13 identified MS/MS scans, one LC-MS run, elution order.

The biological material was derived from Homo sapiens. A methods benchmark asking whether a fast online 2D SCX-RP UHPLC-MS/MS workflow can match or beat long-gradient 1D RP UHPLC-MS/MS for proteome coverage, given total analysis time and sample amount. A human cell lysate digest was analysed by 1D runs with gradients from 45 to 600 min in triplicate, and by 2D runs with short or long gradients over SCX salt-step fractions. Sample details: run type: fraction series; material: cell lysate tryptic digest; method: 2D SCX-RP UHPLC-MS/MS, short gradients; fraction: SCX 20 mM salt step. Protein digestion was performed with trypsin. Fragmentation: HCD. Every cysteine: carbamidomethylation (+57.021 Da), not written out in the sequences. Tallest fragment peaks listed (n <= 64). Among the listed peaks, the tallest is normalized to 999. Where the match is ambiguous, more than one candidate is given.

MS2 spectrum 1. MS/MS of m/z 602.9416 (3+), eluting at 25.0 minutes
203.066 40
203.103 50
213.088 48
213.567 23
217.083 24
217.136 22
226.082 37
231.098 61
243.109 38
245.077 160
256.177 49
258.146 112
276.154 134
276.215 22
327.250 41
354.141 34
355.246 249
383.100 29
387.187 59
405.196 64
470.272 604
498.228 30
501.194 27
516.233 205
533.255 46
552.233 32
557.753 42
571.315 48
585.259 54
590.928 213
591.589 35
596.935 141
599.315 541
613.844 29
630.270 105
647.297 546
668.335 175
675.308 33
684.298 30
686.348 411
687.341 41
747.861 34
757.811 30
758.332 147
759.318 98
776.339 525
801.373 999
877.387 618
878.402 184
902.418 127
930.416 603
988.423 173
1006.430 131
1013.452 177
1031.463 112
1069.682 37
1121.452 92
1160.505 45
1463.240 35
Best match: RVVDESDETENQEEK (very high)
Bonds covered: 12 of 14
Protein's organism: Homo sapiens
What each peak is:
203.066 40 int. SD
203.103 50 y3++
213.088 48 int. ET-H2O
213.567 23 none
217.083 24 int. ES
217.136 22 none
226.082 37 none
231.098 61 int. ET
243.109 38 int. NQ
245.077 160 int. DE
256.177 49 b2
258.146 112 y2-H2O
276.154 134 y2
276.215 22 none
327.250 41 a3
354.141 34 none
355.246 249 b3
383.100 29 none
387.187 59 y3-H2O
405.196 64 y3
470.272 604 b4
498.228 30 none
501.194 27 int. ENQE
516.233 205 b9++
533.255 46 y4
552.233 32 y9-H2O++
557.753 42 none
571.315 48 a5
585.259 54 none
590.928 213 none
591.589 35 none
596.935 141 p-H2O+++
599.315 541 b5
613.844 29 none
630.270 105 y5-NH3
647.297 546 y5
668.335 175 b6-H2O
675.308 33 none
684.298 30 none
686.348 411 b6
687.341 41 none
747.861 34 none
757.811 30 b13-NH3++
758.332 147 y6-H2O
759.318 98 y6-NH3
776.339 525 y6
801.373 999 b7
877.387 618 y7
878.402 184 none
902.418 127 a8
930.416 603 b8
988.423 173 y8-H2O
1006.430 131 y8
1013.452 177 b9-H2O
1031.463 112 b9
1069.682 37 none
1121.452 92 y9
1160.505 45 b10
1463.240 35 none

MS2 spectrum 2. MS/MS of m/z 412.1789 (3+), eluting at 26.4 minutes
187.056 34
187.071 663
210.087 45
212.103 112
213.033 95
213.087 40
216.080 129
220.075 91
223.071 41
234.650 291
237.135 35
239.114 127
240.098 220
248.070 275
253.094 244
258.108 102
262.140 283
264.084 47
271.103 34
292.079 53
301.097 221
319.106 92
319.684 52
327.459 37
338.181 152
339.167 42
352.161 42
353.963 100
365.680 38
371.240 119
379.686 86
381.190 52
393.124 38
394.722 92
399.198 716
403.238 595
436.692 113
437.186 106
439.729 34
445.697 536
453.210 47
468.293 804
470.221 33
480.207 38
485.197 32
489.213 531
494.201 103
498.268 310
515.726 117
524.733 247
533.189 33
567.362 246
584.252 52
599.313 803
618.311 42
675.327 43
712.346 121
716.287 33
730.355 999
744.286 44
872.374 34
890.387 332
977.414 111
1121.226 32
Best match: DAASCMTVHDK (very high)
Bonds covered: 8 of 10
Protein's organism: Homo sapiens
What each peak is:
187.056 34 none
187.071 663 b2
210.087 45 none
212.103 112 none
213.033 95 none
213.087 40 none
216.080 129 none
220.075 91 int. SC-CO
223.071 41 none
234.650 291 none
237.135 35 int. VH
239.114 127 none
240.098 220 b3-H2O
248.070 275 int. SC
253.094 244 int. HD
258.108 102 b3
262.140 283 y2
264.084 47 int. CM-CO
271.103 34 none
292.079 53 int. CM
301.097 221 int. ASC-H2O
319.106 92 int. ASC
319.684 52 none
327.459 37 none
338.181 152 int. TVH
339.167 42 none
352.161 42 int. VHD
353.963 100 none
365.680 38 y6++
371.240 119 none
379.686 86 none
381.190 52 y3-H2O
393.124 38 int. CMT
394.722 92 none
399.198 716 y3
403.238 595 none
436.692 113 y7-H2O++
437.186 106 y7-NH3++
439.729 34 none
445.697 536 y7++
453.210 47 int. TVHD
468.293 804 none
470.221 33 none
480.207 38 y8-H2O++
485.197 32 none
489.213 531 y8++
494.201 103 none
498.268 310 y4
515.726 117 y9-H2O++
524.733 247 y9++
533.189 33 none
567.362 246 none
584.252 52 none
599.313 803 y5
618.311 42 none
675.327 43 none
712.346 121 y6-H2O
716.287 33 none
730.355 999 y6
744.286 44 none
872.374 34 y7-H2O
890.387 332 y7
977.414 111 y8
1121.226 32 none

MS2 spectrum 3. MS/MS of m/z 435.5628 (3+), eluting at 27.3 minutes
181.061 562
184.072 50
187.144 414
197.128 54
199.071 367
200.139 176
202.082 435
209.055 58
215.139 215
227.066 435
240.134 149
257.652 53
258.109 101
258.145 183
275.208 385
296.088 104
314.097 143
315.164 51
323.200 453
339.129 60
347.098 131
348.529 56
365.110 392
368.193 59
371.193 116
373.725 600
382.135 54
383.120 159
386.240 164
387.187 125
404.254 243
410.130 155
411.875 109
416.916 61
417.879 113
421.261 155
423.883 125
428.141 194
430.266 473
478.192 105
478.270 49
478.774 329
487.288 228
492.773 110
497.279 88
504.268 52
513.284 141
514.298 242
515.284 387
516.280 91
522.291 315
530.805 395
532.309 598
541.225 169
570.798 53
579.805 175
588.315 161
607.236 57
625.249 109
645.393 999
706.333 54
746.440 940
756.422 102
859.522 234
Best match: EDSNLTLQEKK (very high)
Bonds covered: 9 of 10
Protein's organism: Homo sapiens
What each peak is:
181.061 562 none
184.072 50 int. SN-H2O
187.144 414 int. LT-CO
197.128 54 int. LT-H2O
199.071 367 none
200.139 176 none
202.082 435 int. SN
209.055 58 none
215.139 215 int. LT
227.066 435 b2-H2O
240.134 149 none
257.652 53 y4-H2O++
258.109 101 int. QE
258.145 183 y4-NH3++
275.208 385 y2
296.088 104 none
314.097 143 b3-H2O
315.164 51 int. SNL
323.200 453 y5++
339.129 60 none
347.098 131 none
348.529 56 none
365.110 392 none
368.193 59 none
371.193 116 int. LQE
373.725 600 y6++
382.135 54 none
383.120 159 none
386.240 164 y3-H2O
387.187 125 none
404.254 243 y3
410.130 155 none
411.875 109 none
416.916 61 none
417.879 113 none
421.261 155 y7-H2O++
423.883 125 none
428.141 194 b4-H2O
430.266 473 y7++
478.192 105 none
478.270 49 none
478.774 329 y8-NH3++
487.288 228 y8++
492.773 110 none
497.279 88 none
504.268 52 none
513.284 141 none
514.298 242 y4-H2O
515.284 387 y4-NH3
516.280 91 none
522.291 315 y9-NH3++
530.805 395 y9++
532.309 598 y4
541.225 169 b5-H2O
570.798 53 none
579.805 175 y10-NH3++
588.315 161 y10++
607.236 57 none
625.249 109 none
645.393 999 y5
706.333 54 none
746.440 940 y6
756.422 102 none
859.522 234 y7

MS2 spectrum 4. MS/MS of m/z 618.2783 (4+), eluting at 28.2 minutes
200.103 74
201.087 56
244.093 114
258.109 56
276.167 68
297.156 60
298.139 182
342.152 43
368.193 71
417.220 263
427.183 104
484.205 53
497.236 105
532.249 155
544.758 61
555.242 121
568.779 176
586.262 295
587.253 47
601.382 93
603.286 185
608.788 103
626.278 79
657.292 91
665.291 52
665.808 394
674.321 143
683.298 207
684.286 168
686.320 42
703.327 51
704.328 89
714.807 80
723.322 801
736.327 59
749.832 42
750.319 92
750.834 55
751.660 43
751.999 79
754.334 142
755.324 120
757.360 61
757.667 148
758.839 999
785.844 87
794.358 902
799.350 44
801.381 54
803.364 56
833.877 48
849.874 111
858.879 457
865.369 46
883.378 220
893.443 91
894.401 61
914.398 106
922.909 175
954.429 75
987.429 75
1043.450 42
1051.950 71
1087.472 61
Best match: AGAPAEEGAEAADNQREEAADNQR (very high)
Bonds covered: 18 of 23
Protein's organism: Homo sapiens
What each peak is:
200.103 74 b3
201.087 56 int. AE
244.093 114 none
258.109 56 int. EGA
276.167 68 none
297.156 60 b4
298.139 182 int. PAE
342.152 43 none
368.193 71 b5
417.220 263 y3
427.183 104 int. PAEE
484.205 53 int. PAEEG
497.236 105 b6
532.249 155 y4
544.758 61 y9++
555.242 121 int. PAEEGA
568.779 176 none
586.262 295 y5-NH3
587.253 47 none
601.382 93 none
603.286 185 y5
608.788 103 y10++
626.278 79 b7
657.292 91 y6-NH3
665.291 52 b8-H2O
665.808 394 y11++
674.321 143 y6
683.298 207 b8
684.286 168 none
686.320 42 none
703.327 51 none
704.328 89 none
714.807 80 y12-NH3++
723.322 801 y12++
736.327 59 b9-H2O
749.832 42 y13-H2O++
750.319 92 none
750.834 55 none
751.660 43 none
751.999 79 none
754.334 142 b9
755.324 120 none
757.360 61 none
757.667 148 y21+++
758.839 999 y13++
785.844 87 y14-NH3++
794.358 902 y14++
799.350 44 none
801.381 54 none
803.364 56 y7
833.877 48 none
849.874 111 y15-H2O++
858.879 457 y15++
865.369 46 b10-H2O
883.378 220 b10
893.443 91 none
894.401 61 y16++
914.398 106 y8-H2O
922.909 175 y17++
954.429 75 none
987.429 75 y18++
1043.450 42 none
1051.950 71 y19++
1087.472 61 y20++

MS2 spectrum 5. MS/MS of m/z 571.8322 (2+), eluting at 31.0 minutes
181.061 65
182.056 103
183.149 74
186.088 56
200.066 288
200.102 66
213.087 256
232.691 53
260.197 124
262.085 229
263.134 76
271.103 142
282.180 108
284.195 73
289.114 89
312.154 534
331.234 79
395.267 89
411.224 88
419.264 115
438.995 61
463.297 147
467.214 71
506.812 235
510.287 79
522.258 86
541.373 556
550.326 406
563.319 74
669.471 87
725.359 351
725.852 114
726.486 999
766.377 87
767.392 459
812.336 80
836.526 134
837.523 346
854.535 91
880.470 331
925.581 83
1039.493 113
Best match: (carb)-SSAQGKPLALK (very high)
Bonds covered: 8 of 10
Protein's organism: Homo sapiens
What each peak is:
181.061 65 none
182.056 103 none
183.149 74 none
186.088 56 int. QG
200.066 288 b2-H2O
200.102 66 int. AQ
213.087 256 none
232.691 53 none
260.197 124 y2
262.085 229 none
263.134 76 none
271.103 142 b3-H2O
282.180 108 int. PLA
284.195 73 none
289.114 89 b3
312.154 534 none
331.234 79 y3
395.267 89 int. PLAL
411.224 88 none
419.264 115 y8-NH3++
438.995 61 none
463.297 147 y9++
467.214 71 none
506.812 235 y10++
510.287 79 none
522.258 86 none
541.373 556 y5
550.326 406 none
563.319 74 p-NH3++
669.471 87 y6
725.359 351 none
725.852 114 none
726.486 999 y7
766.377 87 none
767.392 459 none
812.336 80 none
836.526 134 none
837.523 346 y8-NH3
854.535 91 y8
880.470 331 none
925.581 83 y9
1039.493 113 none

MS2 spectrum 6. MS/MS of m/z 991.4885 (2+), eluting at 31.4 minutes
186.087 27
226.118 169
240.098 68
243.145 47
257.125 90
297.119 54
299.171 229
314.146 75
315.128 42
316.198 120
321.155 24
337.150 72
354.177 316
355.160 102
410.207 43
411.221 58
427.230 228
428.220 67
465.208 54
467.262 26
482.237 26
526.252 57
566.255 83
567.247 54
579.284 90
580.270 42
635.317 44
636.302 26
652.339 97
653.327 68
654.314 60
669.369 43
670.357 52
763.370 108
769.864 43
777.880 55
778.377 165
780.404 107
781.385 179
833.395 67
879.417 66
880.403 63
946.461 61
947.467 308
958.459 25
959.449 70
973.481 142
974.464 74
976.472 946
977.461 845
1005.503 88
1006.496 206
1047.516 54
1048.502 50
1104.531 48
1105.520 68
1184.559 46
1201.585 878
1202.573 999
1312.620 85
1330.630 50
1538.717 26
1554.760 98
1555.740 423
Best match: IGQQPQQ(deam)PGAPPQQDYTK (high)
Bonds covered: 11 of 17
Protein's organism: Homo sapiens
What each peak is:
186.087 27 int. GQ
226.118 169 int. QP
240.098 68 none
243.145 47 none
257.125 90 int. QQ
297.119 54 none
299.171 229 b3
314.146 75 int. GQQ
315.128 42 none
316.198 120 none
321.155 24 none
337.150 72 none
354.177 316 int. QQP
355.160 102 int. PQQ(deam)
410.207 43 b4-NH3
411.221 58 y3
427.230 228 b4
428.220 67 none
465.208 54 none
467.262 26 none
482.237 26 int. QQPQ
526.252 57 y4
566.255 83 int. PPQQD
567.247 54 none
579.284 90 none
580.270 42 int. PQQ(deam)PGA
635.317 44 b6-NH3
636.302 26 y5-H2O
652.339 97 b6
653.327 68 none
654.314 60 y5
669.369 43 none
670.357 52 none
763.370 108 b7-H2O
769.864 43 y14-NH3++
777.880 55 none
778.377 165 y14++
780.404 107 none
781.385 179 b7
833.395 67 y15-H2O++
879.417 66 y7
880.403 63 none
946.461 61 none
947.467 308 none
958.459 25 y8-H2O
959.449 70 y8-NH3
973.481 142 none
974.464 74 none
976.472 946 y8
977.461 845 none
1005.503 88 none
1006.496 206 b10
1047.516 54 y9
1048.502 50 none
1104.531 48 y10
1105.520 68 none
1184.559 46 y11-NH3
1201.585 878 y11
1202.573 999 none
1312.620 85 y12-H2O
1330.630 50 y12
1538.717 26 y14-NH3
1554.760 98 none
1555.740 423 y14

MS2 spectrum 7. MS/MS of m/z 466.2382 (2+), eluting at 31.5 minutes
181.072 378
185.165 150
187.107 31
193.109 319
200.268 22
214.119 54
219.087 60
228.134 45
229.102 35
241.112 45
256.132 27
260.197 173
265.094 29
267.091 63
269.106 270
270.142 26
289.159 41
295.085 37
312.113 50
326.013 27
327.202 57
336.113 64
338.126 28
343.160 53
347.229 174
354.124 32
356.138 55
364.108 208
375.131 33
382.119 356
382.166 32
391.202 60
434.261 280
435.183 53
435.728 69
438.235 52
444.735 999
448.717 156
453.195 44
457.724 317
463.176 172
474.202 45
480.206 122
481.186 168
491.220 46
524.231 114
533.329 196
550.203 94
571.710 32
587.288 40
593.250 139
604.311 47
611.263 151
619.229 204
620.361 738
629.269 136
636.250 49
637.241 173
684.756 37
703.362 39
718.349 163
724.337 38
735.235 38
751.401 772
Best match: (carb)-HMSVSSIK (very high)
Bonds covered: 6 of 7
Protein's organism: Homo sapiens
What each peak is:
181.072 378 b1
185.165 150 none
187.107 31 none
193.109 319 none
200.268 22 none
214.119 54 none
219.087 60 none
228.134 45 none
229.102 35 none
241.112 45 none
256.132 27 none
260.197 173 y2
265.094 29 none
267.091 63 none
269.106 270 none
270.142 26 none
289.159 41 none
295.085 37 none
312.113 50 b2
326.013 27 none
327.202 57 none
336.113 64 none
338.126 28 none
343.160 53 none
347.229 174 y3
354.124 32 none
356.138 55 none
364.108 208 none
375.131 33 none
382.119 356 none
382.166 32 none
391.202 60 none
434.261 280 y4
435.183 53 none
435.728 69 none
438.235 52 none
444.735 999 none
448.717 156 none
453.195 44 none
457.724 317 p-NH3++
463.176 172 none
474.202 45 none
480.206 122 b4-H2O
481.186 168 none
491.220 46 none
524.231 114 none
533.329 196 y5
550.203 94 none
571.710 32 none
587.288 40 none
593.250 139 none
604.311 47 none
611.263 151 none
619.229 204 none
620.361 738 y6
629.269 136 none
636.250 49 none
637.241 173 none
684.756 37 none
703.362 39 none
718.349 163 none
724.337 38 none
735.235 38 none
751.401 772 y7

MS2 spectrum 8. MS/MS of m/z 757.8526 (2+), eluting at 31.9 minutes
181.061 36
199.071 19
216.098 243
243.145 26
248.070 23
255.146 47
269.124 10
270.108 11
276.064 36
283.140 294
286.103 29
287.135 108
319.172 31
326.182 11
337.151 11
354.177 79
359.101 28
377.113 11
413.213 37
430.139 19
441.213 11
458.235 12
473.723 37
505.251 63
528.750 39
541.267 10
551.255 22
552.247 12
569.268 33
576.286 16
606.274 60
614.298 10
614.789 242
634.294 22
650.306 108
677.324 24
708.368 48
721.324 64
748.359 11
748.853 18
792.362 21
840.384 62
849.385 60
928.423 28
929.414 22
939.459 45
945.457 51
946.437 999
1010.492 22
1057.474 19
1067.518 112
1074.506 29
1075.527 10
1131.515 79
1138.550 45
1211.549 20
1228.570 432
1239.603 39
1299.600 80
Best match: SQAPGQPGASQ(deam)WGSR (very high)
Bonds covered: 11 of 14
Protein's organism: Homo sapiens
What each peak is:
181.061 36 none
199.071 19 b2-NH3
216.098 243 b2
243.145 26 none
248.070 23 none
255.146 47 none
269.124 10 b3-H2O
270.108 11 b3-NH3
276.064 36 none
283.140 294 int. PGQ
286.103 29 none
287.135 108 b3
319.172 31 y3
326.182 11 none
337.151 11 none
354.177 79 int. QAPG
359.101 28 none
377.113 11 none
413.213 37 a5
430.139 19 none
441.213 11 b5
458.235 12 none
473.723 37 y9++
505.251 63 y4
528.750 39 y10-H2O++
541.267 10 none
551.255 22 b6-H2O
552.247 12 none
569.268 33 b6
576.286 16 none
606.274 60 y12-NH3++
614.298 10 none
614.789 242 y12++
634.294 22 y5
650.306 108 y13++
677.324 24 none
708.368 48 none
721.324 64 y6
748.359 11 none
748.853 18 p-H2O++
792.362 21 y7
840.384 62 none
849.385 60 y8
928.423 28 y9-H2O
929.414 22 y9-NH3
939.459 45 none
945.457 51 none
946.437 999 y9
1010.492 22 none
1057.474 19 y10-NH3
1067.518 112 none
1074.506 29 none
1075.527 10 none
1131.515 79 y11
1138.550 45 none
1211.549 20 y12-NH3
1228.570 432 y12
1239.603 39 none
1299.600 80 y13

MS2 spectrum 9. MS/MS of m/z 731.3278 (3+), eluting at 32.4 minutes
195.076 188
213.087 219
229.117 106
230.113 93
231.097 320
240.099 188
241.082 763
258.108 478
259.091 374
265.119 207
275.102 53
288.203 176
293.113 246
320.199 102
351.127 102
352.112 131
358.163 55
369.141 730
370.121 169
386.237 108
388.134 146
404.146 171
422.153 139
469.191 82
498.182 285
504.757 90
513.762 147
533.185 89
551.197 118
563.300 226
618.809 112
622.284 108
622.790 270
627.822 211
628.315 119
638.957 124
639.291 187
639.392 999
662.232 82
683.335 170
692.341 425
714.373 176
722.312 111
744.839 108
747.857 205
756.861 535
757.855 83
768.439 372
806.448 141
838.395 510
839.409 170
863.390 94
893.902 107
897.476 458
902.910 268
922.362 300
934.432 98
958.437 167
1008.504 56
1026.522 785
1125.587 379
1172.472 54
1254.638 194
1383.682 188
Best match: EEQEYEEEVEEEPRPAAK picked at isotope +1 (high)
Bonds covered: 12 of 17
Protein's organism: Homo sapiens
What each peak is:
195.076 188 none
213.087 219 none
229.117 106 int. EV
230.113 93 int. EQ-CO
231.097 320 a2
240.099 188 int. EQ-H2O
241.082 763 b2-H2O
258.108 478 int. EQ
259.091 374 b2
265.119 207 int. EY-CO
275.102 53 int. EY-H2O
288.203 176 none
293.113 246 int. EY
320.199 102 y6++
351.127 102 none
352.112 131 none
358.163 55 int. EEV
369.141 730 b3-H2O
370.121 169 b3-NH3
386.237 108 y4
388.134 146 int. EEE
404.146 171 int. EYE-H2O
422.153 139 int. EYE
469.191 82 none
498.182 285 b4-H2O
504.757 90 y9-H2O++
513.762 147 y9++
533.185 89 none
551.197 118 int. EYEE
563.300 226 y10++
618.809 112 y11-H2O++
622.284 108 none
622.790 270 none
627.822 211 y11++
628.315 119 none
638.957 124 none
639.291 187 none
639.392 999 y6
662.232 82 b5-NH3
683.335 170 y12-H2O++
692.341 425 y12++
714.373 176 none
722.312 111 none
744.839 108 none
747.857 205 y13-H2O++
756.861 535 y13++
757.855 83 none
768.439 372 y7
806.448 141 none
838.395 510 y14++
839.409 170 none
863.390 94 none
893.902 107 y15-H2O++
897.476 458 y8
902.910 268 y15++
922.362 300 none
934.432 98 none
958.437 167 y16-NH3++
1008.504 56 y9-H2O
1026.522 785 y9
1125.587 379 y10
1172.472 54 none
1254.638 194 y11
1383.682 188 y12

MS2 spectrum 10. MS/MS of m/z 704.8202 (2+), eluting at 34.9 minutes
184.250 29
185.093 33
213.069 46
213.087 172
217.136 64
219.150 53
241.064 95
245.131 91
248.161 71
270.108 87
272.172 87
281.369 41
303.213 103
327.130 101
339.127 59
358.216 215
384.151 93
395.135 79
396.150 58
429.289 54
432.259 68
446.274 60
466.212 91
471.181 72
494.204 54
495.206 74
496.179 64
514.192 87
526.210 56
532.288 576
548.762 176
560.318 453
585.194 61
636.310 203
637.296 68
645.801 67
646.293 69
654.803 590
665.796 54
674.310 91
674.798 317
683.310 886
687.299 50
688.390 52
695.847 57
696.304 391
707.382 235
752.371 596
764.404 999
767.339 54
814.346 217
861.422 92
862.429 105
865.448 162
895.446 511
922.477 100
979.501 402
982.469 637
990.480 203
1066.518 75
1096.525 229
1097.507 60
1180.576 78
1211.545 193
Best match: (carb)-GPDNSMGFGAERK (very high)
Bonds covered: 10 of 12
Protein's organism: Homo sapiens
What each peak is:
184.250 29 none
185.093 33 int. PD-CO
213.069 46 none
213.087 172 int. PD
217.136 64 none
219.150 53 none
241.064 95 none
245.131 91 none
248.161 71 none
270.108 87 none
272.172 87 none
281.369 41 none
303.213 103 y2
327.130 101 int. PDN
339.127 59 none
358.216 215 none
384.151 93 none
395.135 79 none
396.150 58 none
429.289 54 none
432.259 68 y3
446.274 60 none
466.212 91 none
471.181 72 none
494.204 54 none
495.206 74 none
496.179 64 b5-H2O
514.192 87 b5
526.210 56 none
532.288 576 none
548.762 176 y10++
560.318 453 y5
585.194 61 none
636.310 203 none
637.296 68 none
645.801 67 y12-H2O++
646.293 69 y12-NH3++
654.803 590 y12++
665.796 54 none
674.310 91 none
674.798 317 none
683.310 886 none
687.299 50 none
688.390 52 none
695.847 57 none
696.304 391 p-NH3++
707.382 235 y6
752.371 596 none
764.404 999 y7
767.339 54 none
814.346 217 none
861.422 92 none
862.429 105 none
865.448 162 none
895.446 511 y8
922.477 100 none
979.501 402 none
982.469 637 y9
990.480 203 none
1066.518 75 none
1096.525 229 y10
1097.507 60 none
1180.576 78 none
1211.545 193 y11

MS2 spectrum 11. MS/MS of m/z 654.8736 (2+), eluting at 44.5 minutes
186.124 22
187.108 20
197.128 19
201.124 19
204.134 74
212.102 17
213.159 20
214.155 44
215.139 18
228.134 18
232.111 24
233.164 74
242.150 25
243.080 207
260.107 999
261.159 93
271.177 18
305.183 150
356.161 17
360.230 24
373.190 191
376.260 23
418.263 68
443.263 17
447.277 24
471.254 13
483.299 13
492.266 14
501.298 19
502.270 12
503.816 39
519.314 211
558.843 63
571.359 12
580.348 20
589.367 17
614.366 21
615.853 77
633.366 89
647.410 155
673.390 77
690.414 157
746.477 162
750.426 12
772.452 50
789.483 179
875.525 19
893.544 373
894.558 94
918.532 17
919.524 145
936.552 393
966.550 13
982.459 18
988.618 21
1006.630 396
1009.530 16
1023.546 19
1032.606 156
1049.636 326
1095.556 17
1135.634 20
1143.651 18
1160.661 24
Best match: MQIFVK(carb)TLTGK (very high)
Bonds covered: 8 of 10
What each peak is:
186.124 22 y2-H2O
187.108 20 y2-NH3
197.128 19 int. TL-H2O
201.124 19 none
204.134 74 y2
212.102 17 none
213.159 20 none
214.155 44 int. QI-CO
215.139 18 int. TL
228.134 18 none
232.111 24 a2
233.164 74 int. IF-CO
242.150 25 int. QI
243.080 207 b2-NH3
260.107 999 b2
261.159 93 int. IF
271.177 18 int. VK(carb)
305.183 150 y3
356.161 17 b3-NH3
360.230 24 int. IFV
373.190 191 b3
376.260 23 none
418.263 68 y4
443.263 17 none
447.277 24 none
471.254 13 none
483.299 13 none
492.266 14 none
501.298 19 y5-H2O
502.270 12 none
503.816 39 none
519.314 211 y5
558.843 63 none
571.359 12 none
580.348 20 y10-H2O++
589.367 17 none
614.366 21 none
615.853 77 none
633.366 89 none
647.410 155 none
673.390 77 y6-NH3
690.414 157 y6
746.477 162 none
750.426 12 none
772.452 50 y7-NH3
789.483 179 y7
875.525 19 none
893.544 373 none
894.558 94 none
918.532 17 none
919.524 145 y8-NH3
936.552 393 y8
966.550 13 none
982.459 18 none
988.618 21 none
1006.630 396 none
1009.530 16 none
1023.546 19 none
1032.606 156 y9-NH3
1049.636 326 y9
1095.556 17 none
1135.634 20 none
1143.651 18 none
1160.661 24 y10-NH3

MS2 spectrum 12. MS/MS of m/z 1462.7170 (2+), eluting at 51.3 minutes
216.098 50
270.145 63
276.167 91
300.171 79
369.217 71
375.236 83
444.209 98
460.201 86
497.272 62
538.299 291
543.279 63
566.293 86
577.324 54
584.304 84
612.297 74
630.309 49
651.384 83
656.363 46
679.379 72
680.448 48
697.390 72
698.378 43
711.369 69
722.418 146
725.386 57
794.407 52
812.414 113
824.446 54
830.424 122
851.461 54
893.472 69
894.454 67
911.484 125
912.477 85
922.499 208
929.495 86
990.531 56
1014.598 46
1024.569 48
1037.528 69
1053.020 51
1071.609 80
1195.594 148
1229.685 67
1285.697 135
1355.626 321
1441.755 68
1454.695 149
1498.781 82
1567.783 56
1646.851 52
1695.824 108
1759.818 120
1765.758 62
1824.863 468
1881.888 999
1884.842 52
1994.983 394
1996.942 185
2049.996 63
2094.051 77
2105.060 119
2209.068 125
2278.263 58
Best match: SLSVNTLDVLGPCLVCGTDAEAIYVTR picked at isotope +1 (high)
Bonds covered: 17 of 26
Protein's organism: Homo sapiens
What each peak is:
216.098 50 int. NT
270.145 63 b3-H2O
276.167 91 y2
300.171 79 none
369.217 71 b4-H2O
375.236 83 y3
444.209 98 int. NTLD
460.201 86 none
497.272 62 none
538.299 291 y4
543.279 63 none
566.293 86 none
577.324 54 none
584.304 84 b6-H2O
612.297 74 none
630.309 49 none
651.384 83 y5
656.363 46 none
679.379 72 none
680.448 48 none
697.390 72 b7-H2O
698.378 43 b7-NH3
711.369 69 none
722.418 146 y6
725.386 57 none
794.407 52 none
812.414 113 b8-H2O
824.446 54 none
830.424 122 b8
851.461 54 y7
893.472 69 none
894.454 67 none
911.484 125 b9-H2O
912.477 85 b9-NH3
922.499 208 y8
929.495 86 b9
990.531 56 none
1014.598 46 none
1024.569 48 b10-H2O
1037.528 69 y9
1053.020 51 none
1071.609 80 none
1195.594 148 y11
1229.685 67 none
1285.697 135 none
1355.626 321 y12
1441.755 68 none
1454.695 149 y13
1498.781 82 none
1567.783 56 y14
1646.851 52 none
1695.824 108 none
1759.818 120 none
1765.758 62 none
1824.863 468 y16
1881.888 999 y17
1884.842 52 none
1994.983 394 y18
1996.942 185 none
2049.996 63 none
2094.051 77 y19
2105.060 119 none
2209.068 125 y20
2278.263 58 none

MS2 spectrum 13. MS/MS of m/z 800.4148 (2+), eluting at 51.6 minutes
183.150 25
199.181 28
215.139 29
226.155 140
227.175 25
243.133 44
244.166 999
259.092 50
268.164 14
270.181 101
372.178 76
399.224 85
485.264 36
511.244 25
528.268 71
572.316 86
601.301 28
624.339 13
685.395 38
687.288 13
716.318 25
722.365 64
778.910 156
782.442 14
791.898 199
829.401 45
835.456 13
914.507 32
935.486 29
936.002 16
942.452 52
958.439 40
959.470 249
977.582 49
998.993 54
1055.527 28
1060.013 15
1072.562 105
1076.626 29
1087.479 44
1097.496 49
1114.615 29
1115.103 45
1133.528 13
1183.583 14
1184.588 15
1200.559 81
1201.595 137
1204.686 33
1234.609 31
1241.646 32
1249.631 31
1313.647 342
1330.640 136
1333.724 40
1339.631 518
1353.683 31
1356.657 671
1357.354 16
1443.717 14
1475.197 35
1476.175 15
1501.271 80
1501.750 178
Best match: (carb)-LLEEICNLGRDPK (very high)
Bonds covered: 9 of 12
Protein's organism: Homo sapiens
What each peak is:
183.150 25 none
199.181 28 none
215.139 29 int. LE-CO
226.155 140 y2-H2O
227.175 25 none
243.133 44 int. LE
244.166 999 y2
259.092 50 int. EE
268.164 14 none
270.181 101 b2
372.178 76 int. LEE
399.224 85 b3
485.264 36 none
511.244 25 none
528.268 71 b4
572.316 86 y5
601.301 28 y10++
624.339 13 none
685.395 38 y6
687.288 13 none
716.318 25 none
722.365 64 y12++
778.910 156 none
782.442 14 none
791.898 199 p-NH3++
829.401 45 none
835.456 13 none
914.507 32 none
935.486 29 none
936.002 16 none
942.452 52 y8-NH3
958.439 40 none
959.470 249 y8
977.582 49 none
998.993 54 none
1055.527 28 y9-NH3
1060.013 15 none
1072.562 105 y9
1076.626 29 none
1087.479 44 none
1097.496 49 none
1114.615 29 none
1115.103 45 none
1133.528 13 none
1183.583 14 y10-H2O
1184.588 15 y10-NH3
1200.559 81 none
1201.595 137 y10
1204.686 33 none
1234.609 31 none
1241.646 32 b10
1249.631 31 none
1313.647 342 none
1330.640 136 y11
1333.724 40 none
1339.631 518 b11-NH3
1353.683 31 none
1356.657 671 b11
1357.354 16 none
1443.717 14 y12
1475.197 35 none
1476.175 15 none
1501.271 80 none
1501.750 178 none